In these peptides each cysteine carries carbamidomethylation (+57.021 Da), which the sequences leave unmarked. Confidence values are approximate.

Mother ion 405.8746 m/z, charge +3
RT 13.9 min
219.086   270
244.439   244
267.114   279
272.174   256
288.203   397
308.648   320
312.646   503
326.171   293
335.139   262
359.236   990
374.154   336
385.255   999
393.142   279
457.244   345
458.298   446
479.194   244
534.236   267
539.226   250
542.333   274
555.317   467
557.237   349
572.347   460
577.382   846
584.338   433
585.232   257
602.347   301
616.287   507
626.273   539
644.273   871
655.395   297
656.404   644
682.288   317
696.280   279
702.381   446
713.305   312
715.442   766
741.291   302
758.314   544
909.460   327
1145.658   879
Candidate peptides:
- SGHQSFNVALR [probable]
Calculated monoisotopic mass: 1214.6156 Da
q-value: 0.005
Source protein: Isocitrate dehydrogenase [NAD] subunit 1, mitochondrial (PDIGIT_LOCUS15233, A0A9W4UTF7)
Location: 123-133
Organism: Periconia digitata
Measured neutral mass: 1214.602 Da
Peak identities: 288.203 y2, 359.236 y3, 479.194 b5-H2O, 555.317 y5-NH3, 572.347 y5, 644.273 b6, 702.381 y6-NH3, 741.291 b7-NH3, 758.314 b7

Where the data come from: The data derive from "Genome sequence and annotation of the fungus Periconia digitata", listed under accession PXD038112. The sample was taken from Periconia digitata. Conditions of this sample: strain: Y3 (CNCM I-4278); material: mycelium. Proteolytic enzyme: trypsin. Instrument for these spectra: timsTOF Pro.